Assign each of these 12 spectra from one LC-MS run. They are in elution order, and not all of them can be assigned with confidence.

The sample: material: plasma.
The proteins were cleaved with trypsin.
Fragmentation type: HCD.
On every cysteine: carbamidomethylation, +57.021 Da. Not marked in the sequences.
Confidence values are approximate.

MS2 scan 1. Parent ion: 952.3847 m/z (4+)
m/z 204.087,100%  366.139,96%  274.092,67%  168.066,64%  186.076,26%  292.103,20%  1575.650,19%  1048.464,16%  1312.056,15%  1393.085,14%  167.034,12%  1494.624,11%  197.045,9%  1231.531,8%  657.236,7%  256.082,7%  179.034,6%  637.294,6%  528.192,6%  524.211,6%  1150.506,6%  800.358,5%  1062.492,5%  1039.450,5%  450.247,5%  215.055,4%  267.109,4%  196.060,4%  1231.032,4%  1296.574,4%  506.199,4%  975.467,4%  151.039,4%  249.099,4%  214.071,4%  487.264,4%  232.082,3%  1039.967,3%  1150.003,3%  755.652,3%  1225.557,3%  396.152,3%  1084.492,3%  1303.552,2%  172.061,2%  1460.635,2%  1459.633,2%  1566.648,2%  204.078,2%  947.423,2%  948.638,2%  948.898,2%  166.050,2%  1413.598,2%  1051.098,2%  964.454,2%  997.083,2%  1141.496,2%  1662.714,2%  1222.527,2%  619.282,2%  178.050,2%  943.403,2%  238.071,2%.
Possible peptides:
1. EHEGAIYPDN[Glycan:HexNAc4Hex5NeuAc1]TTDFQR (confidence 90%)
Mods: an N-glycan of composition HexNAc4Hex5NeuAc1 on N10
Calculated monoisotopic mass: 3805.5107 Da
Cleavages seen: 6 of 15
Stretches of unproven order: E1-H2, G4-A5, P8-D13, F14-R16
Fragment assignments: 168.066 HexNAc-2H2O, 186.076 HexNAc-H2O, 204.087 HexNAc, 249.099 b2-H2O, 267.109 b2, 274.092 NeuAc-H2O, 292.103 NeuAc, 366.139 HexHexNAc, 396.152 b3, 450.247 y3, 506.199 b5-H2O, 524.211 b5, 528.192 Hex2HexNAc, 619.282 b6-H2O, 637.294 b6, 657.236 HexHexNAcNeuAc, 800.358 b7, 1048.464 Y1^2, 1150.003 Y2^2, 1150.506 Y2^2+i, 1231.032 Y3^2, 1231.531 Y3^2+i, 1312.056 Y4^2, 1393.085 Y5^2

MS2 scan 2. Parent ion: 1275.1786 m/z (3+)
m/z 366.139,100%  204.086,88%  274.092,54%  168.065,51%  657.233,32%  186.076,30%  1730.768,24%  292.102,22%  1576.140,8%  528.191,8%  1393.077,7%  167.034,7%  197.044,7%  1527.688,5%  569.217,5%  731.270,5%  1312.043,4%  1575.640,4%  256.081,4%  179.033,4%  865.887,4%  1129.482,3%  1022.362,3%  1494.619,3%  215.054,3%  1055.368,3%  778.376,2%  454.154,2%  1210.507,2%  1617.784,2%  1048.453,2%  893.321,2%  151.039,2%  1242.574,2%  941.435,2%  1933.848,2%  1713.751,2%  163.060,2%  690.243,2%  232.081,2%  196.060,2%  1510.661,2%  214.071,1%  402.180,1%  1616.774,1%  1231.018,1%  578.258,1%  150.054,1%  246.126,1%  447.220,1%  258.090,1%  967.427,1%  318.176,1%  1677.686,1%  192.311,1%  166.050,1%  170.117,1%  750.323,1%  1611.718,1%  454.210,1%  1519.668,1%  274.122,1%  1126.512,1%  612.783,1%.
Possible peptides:
1. CIQANYSLMENGK carrying about 2296 Da of N-glycan of unsettled composition (confidence 90%)
Fragment assignments: 168.065 HexNAc-2H2O, 186.076 HexNAc-H2O, 204.086 HexNAc, 246.126 a2, 274.122 b2, 318.176 y3, 366.139 HexHexNAc, 402.180 b3, 447.220 y4, 528.191 Hex2HexNAc, 578.258 y5, 750.323 b6, 778.376 y7, 865.887 Y1^2, 941.435 y8, 967.427 Y2^2, 1048.453 Y3^2, 1126.512 y10, 1129.482 Y4^2, 1210.507 b10, 1527.688 Y0, 1730.768 Y1, 1933.848 Y2

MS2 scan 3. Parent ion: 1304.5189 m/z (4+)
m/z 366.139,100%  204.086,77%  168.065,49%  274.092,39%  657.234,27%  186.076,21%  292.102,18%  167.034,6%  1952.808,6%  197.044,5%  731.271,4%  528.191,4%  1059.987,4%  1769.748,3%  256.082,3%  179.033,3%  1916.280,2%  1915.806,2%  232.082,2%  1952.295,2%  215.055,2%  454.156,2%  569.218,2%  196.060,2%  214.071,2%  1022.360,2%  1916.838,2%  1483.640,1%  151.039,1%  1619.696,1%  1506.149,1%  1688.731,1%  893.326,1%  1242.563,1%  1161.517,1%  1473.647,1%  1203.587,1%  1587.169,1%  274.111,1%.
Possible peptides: no peptide assigned

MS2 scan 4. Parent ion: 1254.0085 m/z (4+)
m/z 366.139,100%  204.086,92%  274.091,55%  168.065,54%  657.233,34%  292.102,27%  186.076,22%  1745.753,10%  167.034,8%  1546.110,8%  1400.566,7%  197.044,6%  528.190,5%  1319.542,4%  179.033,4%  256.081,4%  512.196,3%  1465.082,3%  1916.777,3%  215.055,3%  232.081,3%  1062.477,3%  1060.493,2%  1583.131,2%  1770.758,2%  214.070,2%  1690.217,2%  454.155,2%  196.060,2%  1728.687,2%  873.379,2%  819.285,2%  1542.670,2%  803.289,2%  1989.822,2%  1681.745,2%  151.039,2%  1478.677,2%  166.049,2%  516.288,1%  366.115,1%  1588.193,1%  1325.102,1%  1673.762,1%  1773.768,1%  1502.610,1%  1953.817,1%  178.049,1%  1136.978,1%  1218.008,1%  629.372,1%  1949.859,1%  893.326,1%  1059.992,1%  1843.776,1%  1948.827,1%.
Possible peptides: none found

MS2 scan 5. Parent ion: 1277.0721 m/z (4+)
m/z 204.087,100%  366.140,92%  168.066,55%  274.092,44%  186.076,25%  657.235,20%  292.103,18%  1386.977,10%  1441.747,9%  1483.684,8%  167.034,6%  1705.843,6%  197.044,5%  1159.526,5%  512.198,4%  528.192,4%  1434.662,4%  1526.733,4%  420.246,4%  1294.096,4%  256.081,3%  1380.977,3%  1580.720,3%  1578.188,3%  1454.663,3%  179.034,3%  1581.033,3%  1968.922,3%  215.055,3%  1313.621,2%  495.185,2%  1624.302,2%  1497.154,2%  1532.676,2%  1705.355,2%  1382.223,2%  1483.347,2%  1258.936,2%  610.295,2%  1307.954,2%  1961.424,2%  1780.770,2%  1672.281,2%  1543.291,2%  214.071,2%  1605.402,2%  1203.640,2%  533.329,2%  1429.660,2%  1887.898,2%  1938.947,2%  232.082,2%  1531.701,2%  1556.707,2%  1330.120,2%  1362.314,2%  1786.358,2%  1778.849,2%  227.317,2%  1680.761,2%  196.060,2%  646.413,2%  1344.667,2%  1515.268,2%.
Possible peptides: unidentified

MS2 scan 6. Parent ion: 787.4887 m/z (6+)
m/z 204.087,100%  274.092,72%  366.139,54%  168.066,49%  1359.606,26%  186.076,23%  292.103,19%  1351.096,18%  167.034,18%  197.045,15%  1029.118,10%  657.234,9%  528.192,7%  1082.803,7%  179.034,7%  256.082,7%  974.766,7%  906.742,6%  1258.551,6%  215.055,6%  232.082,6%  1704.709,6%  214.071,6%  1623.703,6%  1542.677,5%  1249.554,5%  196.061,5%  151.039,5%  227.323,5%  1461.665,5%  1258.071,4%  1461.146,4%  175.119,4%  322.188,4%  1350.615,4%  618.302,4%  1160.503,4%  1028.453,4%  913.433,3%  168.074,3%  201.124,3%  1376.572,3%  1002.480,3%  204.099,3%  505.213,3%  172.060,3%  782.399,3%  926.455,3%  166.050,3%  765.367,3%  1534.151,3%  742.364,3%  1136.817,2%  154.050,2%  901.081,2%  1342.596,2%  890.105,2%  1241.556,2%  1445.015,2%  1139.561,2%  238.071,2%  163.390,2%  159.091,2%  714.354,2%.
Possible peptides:
1. QQQHLFGSNVTDCSGNFCLFR plus an N-glycan of composition HexNAc4Hex5NeuAc2 (+2204.772 Da), site not determined (confidence 90%)
Fragment assignments: 168.066 HexNAc-2H2O, 175.119 y1, 186.076 HexNAc-H2O, 201.124 int. VT, 204.087 HexNAc, 274.092 NeuAc-H2O, 292.103 NeuAc, 322.188 y2, 366.139 HexHexNAc, 505.213 b4-NH3, 528.192 Hex2HexNAc, 618.302 b5-NH3, 657.234 HexHexNAcNeuAc, 742.364 y5, 765.367 b6-NH3, 782.399 b6, 906.742 Y1^3, 913.433 y7, 926.455 b8, 1028.453 Y3^3, 1139.561 b10, 1160.503 y9, 1258.071 Y0^2, 1359.606 Y1^2, 1376.572 y11, 1461.146 Y2^2

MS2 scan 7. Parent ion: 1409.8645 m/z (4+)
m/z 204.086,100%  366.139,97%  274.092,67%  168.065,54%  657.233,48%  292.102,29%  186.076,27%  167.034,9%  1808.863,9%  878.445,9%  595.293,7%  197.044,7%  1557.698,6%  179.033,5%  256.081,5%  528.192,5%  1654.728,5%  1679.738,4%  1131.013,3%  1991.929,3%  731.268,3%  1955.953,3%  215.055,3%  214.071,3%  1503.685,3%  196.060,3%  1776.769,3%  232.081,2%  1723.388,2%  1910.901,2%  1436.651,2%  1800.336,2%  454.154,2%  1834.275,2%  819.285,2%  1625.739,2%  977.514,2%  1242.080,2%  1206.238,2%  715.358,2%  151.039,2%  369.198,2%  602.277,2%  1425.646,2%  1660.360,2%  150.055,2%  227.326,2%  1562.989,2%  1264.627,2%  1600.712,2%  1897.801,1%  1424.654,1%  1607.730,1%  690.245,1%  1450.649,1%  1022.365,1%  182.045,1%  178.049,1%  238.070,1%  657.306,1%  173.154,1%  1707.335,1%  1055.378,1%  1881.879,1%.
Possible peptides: unassigned

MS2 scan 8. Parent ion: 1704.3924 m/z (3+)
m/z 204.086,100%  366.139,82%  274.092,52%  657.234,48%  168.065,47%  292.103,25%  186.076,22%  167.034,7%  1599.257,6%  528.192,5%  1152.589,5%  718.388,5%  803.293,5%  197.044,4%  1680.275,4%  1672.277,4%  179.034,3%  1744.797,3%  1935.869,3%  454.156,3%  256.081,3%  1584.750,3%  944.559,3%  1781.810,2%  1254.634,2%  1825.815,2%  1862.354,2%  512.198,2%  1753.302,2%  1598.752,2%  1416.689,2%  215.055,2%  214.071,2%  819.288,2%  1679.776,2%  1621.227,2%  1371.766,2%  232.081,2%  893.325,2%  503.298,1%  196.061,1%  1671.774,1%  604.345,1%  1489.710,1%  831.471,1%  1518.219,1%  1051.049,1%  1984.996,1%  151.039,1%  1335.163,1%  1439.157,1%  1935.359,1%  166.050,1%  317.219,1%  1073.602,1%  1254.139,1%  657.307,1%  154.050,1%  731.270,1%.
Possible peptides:
1. VLSNNSDANLELINTWVAK, glycosylated (about 3010 Da of glycan, composition uncertain) (confidence 90%)
Fragment assignments: 168.065 HexNAc-2H2O, 186.076 HexNAc-H2O, 204.086 HexNAc, 317.219 y3, 366.139 HexHexNAc, 503.298 y4, 512.198 HexHexNAcFuc, 528.192 Hex2HexNAc, 604.345 y5, 718.388 y6, 831.471 y7, 944.559 y8, 1051.049 Y0^2, 1073.602 y9, 1152.589 Y1^2, 1254.139 Y2^2, 1254.634 Y2^2+i, 1335.163 Y3^2, 1371.766 y12, 1984.996 y18-NH3

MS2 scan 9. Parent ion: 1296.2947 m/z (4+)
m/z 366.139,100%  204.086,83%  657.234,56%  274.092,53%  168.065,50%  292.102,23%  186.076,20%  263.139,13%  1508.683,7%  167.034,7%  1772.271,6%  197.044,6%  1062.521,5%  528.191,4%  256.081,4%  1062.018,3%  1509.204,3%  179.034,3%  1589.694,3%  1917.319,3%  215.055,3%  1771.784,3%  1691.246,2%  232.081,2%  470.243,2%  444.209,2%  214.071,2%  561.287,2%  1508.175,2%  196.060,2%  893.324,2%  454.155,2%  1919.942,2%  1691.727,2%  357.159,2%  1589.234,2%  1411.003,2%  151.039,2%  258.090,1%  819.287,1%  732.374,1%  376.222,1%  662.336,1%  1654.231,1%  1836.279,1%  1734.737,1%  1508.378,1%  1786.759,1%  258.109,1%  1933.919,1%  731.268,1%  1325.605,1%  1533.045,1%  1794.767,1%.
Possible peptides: unassigned

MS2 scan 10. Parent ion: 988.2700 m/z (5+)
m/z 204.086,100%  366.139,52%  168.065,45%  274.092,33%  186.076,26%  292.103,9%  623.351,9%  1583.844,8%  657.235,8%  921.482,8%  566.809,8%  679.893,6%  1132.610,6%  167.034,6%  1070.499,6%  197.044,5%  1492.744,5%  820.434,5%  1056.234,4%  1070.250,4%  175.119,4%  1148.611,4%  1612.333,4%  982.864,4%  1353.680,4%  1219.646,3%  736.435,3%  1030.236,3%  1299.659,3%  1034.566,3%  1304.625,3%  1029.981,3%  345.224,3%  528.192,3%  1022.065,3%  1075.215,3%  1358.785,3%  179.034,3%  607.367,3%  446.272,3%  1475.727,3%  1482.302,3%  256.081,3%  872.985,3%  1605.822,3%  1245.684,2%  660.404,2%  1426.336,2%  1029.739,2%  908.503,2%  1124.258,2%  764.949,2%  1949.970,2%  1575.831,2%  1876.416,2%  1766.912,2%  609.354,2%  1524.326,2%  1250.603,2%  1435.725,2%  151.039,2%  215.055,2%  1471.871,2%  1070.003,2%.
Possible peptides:
1. LSLHRPALEDLLLGSEANLTCTLTGLR, glycosylated (about 1972 Da of glycan, composition uncertain), taking the precursor as the M+2 isotope peak (confidence 90%)
Fragment assignments: 168.065 HexNAc-2H2O, 175.119 y1, 186.076 HexNAc-H2O, 204.086 HexNAc, 345.224 y3, 366.139 HexHexNAc, 446.272 y4, 528.192 Hex2HexNAc, 566.809 b10^2, 607.367 b5, 623.351 b11^2, 660.404 y6, 679.893 b12^2, 736.435 b13^2, 764.949 b14^2, 820.434 y7, 872.985 b16^2, 908.503 b17^2, 921.482 y8, 1022.065 b19^2, 1034.566 y9, 1056.234 Y1^3, 1132.610 b10, 1148.611 y10, 1219.646 y11, 1358.785 b12, 1435.725 y13, 1471.871 b13, 1475.727 y14-NH3, 1482.302 Y0^2, 1492.744 y14, 1583.844 Y1^2, 1605.822 y15

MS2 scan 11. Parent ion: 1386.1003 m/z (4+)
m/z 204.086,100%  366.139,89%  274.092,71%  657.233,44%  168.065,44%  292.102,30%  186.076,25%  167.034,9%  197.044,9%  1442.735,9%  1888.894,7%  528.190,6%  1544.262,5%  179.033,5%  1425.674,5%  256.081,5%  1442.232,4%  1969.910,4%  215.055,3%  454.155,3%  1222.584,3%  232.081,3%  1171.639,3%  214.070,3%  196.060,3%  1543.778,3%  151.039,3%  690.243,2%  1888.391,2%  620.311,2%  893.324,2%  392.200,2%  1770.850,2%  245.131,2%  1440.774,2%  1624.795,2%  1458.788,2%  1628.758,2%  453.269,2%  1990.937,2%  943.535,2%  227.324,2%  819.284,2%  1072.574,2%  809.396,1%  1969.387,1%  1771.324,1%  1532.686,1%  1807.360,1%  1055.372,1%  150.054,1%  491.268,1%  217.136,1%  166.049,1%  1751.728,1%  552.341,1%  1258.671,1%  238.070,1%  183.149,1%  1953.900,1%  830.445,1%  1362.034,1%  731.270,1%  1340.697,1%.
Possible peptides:
1. MLFVEPILEVSSLPTTN[Glycan:HexNAc5Hex6NeuAc3]STTNSATK (confidence 90%)
Mods: an N-glycan of composition HexNAc5Hex6NeuAc3 on N17
Calculated monoisotopic mass: 5540.3678 Da
Cleavages seen: 11 of 24
Stretches of unproven order: M1-L2, P6-I7, S12-L13, P14-N17, S18-K25
Fragment assignments: 168.065 HexNAc-2H2O, 186.076 HexNAc-H2O, 204.086 HexNAc, 217.136 a2, 245.131 b2, 274.092 NeuAc-H2O, 292.102 NeuAc, 366.139 HexHexNAc, 392.200 b3, 453.269 int. EPIL, 491.268 b4, 528.190 Hex2HexNAc, 552.341 int. PILEV, 620.311 b5, 657.233 HexHexNAcNeuAc, 809.396 y8, 830.445 b7, 943.535 b8, 1072.574 b9, 1171.639 b10, 1222.584 y12, 1258.671 b11, 1340.697 Y0^2, 1440.774 b13-H2O, 1442.232 Y1^2, 1442.735 Y1^2+i, 1458.788 b13, 1543.778 Y2^2, 1624.795 Y3^2

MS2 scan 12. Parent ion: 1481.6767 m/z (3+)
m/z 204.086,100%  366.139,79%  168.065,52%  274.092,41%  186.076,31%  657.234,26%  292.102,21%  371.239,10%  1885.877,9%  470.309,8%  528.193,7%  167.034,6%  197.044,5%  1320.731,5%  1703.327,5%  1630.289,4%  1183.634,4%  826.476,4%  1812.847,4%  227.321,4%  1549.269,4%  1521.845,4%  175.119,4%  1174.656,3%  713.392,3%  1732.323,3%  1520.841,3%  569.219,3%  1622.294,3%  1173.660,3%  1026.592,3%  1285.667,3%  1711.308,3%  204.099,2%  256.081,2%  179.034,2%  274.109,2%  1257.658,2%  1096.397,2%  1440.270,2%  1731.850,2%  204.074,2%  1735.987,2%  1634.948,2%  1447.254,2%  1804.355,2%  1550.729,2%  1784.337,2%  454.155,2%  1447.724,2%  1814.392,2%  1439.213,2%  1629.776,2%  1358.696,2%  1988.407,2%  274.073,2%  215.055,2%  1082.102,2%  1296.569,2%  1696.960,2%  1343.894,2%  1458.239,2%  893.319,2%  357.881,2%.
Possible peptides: no reliable match